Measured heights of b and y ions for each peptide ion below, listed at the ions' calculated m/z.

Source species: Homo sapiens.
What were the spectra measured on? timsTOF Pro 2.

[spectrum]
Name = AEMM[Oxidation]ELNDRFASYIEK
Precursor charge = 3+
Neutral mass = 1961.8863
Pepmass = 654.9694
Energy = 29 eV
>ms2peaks
pk 276.155 207 <y2>
pk 479.163 280 <b4>
pk 507.274 123 <y8++>
pk 552.303 195 <y4>
pk 564.788 318 <y9++>
pk 608.205 184 <b5>
pk 621.809 471 <y10++>
pk 639.335 54 <y5>
pk 678.351 253 <y11++>
pk 706.303 199 <b12++>
pk 710.372 142 <y6>
pk 742.873 398 <y12++>
pk 787.834 146 <b13++>
pk 816.390 881 <y13++>
pk 857.440 215 <y7>
pk 881.911 1000 <y14++>
pk 946.432 134 <y15++>
pk 950.359 126 <b8>
pk 1013.541 100 <y8>

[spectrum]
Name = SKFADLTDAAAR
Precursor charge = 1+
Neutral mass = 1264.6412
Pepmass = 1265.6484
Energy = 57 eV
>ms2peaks
pk 246.156 1000 <y2>
pk 388.230 937 <y4>
pk 549.267 505 <b5>
pk 662.351 642 <b6>
pk 717.389 779 <y7>
pk 763.398 105 <b7>
pk 832.416 495 <y8>
pk 878.425 442 <b8>
pk 1020.500 589 <b10>
pk 1091.537 421 <b11>
pk 1178.616 263 <y11>

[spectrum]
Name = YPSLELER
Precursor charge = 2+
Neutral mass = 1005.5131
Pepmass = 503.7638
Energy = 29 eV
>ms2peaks
pk 261.123 77 <b2>
pk 304.162 137 <y2>
pk 348.155 118 <b3>
pk 417.246 214 <y3>
pk 461.239 71 <b4>
pk 546.288 354 <y4>
pk 659.372 336 <y5>
pk 703.366 28 <b6>
pk 746.404 1000 <y6>
pk 832.409 62 <b7>
pk 843.457 355 <y7>

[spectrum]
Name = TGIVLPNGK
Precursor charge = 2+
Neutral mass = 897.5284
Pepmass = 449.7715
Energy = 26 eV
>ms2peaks
pk 272.160 311 <b3>
pk 371.229 367 <b4>
pk 415.230 667 <y4>
pk 528.314 693 <y5>
pk 581.366 187 <b6>
pk 627.382 1000 <y6>
pk 740.466 225 <y7>
pk 797.488 120 <y8>

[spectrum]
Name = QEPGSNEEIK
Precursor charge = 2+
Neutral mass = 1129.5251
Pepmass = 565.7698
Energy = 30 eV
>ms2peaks
pk 258.108 864 <b2>
pk 632.325 321 <y5>
pk 776.378 1000 <y7>
pk 871.343 568 <b8>
pk 873.431 951 <y8>

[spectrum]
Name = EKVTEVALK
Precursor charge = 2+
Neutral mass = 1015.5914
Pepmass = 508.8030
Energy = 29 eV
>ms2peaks
pk 258.145 260 <b2>
pk 260.197 219 <y2>
pk 331.234 206 <y3>
pk 357.213 30 <b3>
pk 430.302 133 <y4>
pk 458.261 282 <b4>
pk 559.345 328 <y5>
pk 587.304 331 <b5>
pk 660.393 851 <y6>
pk 686.372 141 <b6>
pk 757.409 157 <b7>
pk 759.461 1000 <y7>
pk 870.493 65 <b8>
pk 887.556 81 <y8>

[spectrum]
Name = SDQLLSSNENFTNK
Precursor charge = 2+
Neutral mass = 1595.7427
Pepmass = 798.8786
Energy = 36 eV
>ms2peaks
pk 261.156 556 <y2>
pk 331.125 611 <b3>
pk 362.203 736 <y3>
pk 444.209 931 <b4>
pk 557.293 708 <b5>
pk 953.432 528 <y8>
pk 974.443 514 <b9>
pk 1040.464 792 <y9>
pk 1153.548 917 <y10>
pk 1235.554 139 <b11>
pk 1266.632 1000 <y11>

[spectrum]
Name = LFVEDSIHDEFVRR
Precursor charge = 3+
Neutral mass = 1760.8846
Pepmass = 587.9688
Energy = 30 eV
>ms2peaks
pk 261.160 76 <b2>
pk 360.228 90 <b3>
pk 430.288 78 <y3>
pk 479.746 102 <y7++>
pk 489.271 33 <b4>
pk 536.288 89 <y8++>
pk 579.804 190 <y9++>
pk 593.275 90 <b10++>
pk 604.298 73 <b5>
pk 637.318 141 <y10++>
pk 701.839 697 <y11++>
pk 706.399 118 <y5>
pk 716.343 80 <b12++>
pk 751.373 1000 <y12++>
pk 804.414 57 <b7>
pk 821.426 35 <y6>
pk 824.908 260 <y13++>
pk 941.473 113 <b8>
pk 958.485 93 <y7>

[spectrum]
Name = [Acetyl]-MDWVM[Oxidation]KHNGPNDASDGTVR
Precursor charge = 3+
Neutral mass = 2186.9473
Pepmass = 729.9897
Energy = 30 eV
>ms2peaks
pk 432.257 613 <y4>
pk 574.233 708 <b4>
pk 721.268 500 <b5>
pk 734.350 1000 <y14++>
pk 878.856 509 <b15++>
pk 950.442 623 <y17++>
pk 1007.955 736 <y18++>
pk 1088.497 226 <y11>

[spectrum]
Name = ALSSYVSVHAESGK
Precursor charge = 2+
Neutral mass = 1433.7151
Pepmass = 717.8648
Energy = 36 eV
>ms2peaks
pk 420.209 763 <y4>
pk 491.246 475 <y5>
pk 522.256 1000 <b5>
pk 814.405 900 <y8>
pk 944.484 737 <b9>
pk 1163.569 312 <y11>

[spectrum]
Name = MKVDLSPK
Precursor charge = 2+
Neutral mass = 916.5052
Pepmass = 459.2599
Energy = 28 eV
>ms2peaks
pk 244.166 319 <y2>
pk 260.143 241 <b2>
pk 331.198 271 <y3>
pk 359.211 81 <b3>
pk 444.282 346 <y4>
pk 474.238 200 <b4>
pk 559.309 71 <y5>
pk 587.322 142 <b5>
pk 658.377 1000 <y6>
pk 674.354 75 <b6>
pk 771.407 275 <b7>
pk 786.472 342 <y7>

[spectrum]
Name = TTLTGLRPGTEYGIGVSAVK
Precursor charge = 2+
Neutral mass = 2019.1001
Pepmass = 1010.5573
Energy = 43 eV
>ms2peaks
pk 246.181 928 <y2>
pk 317.218 398 <y3>
pk 404.250 554 <y4>
pk 560.340 687 <y6>
pk 743.441 265 <b7>
pk 893.509 434 <y9>
pk 897.515 1000 <b9>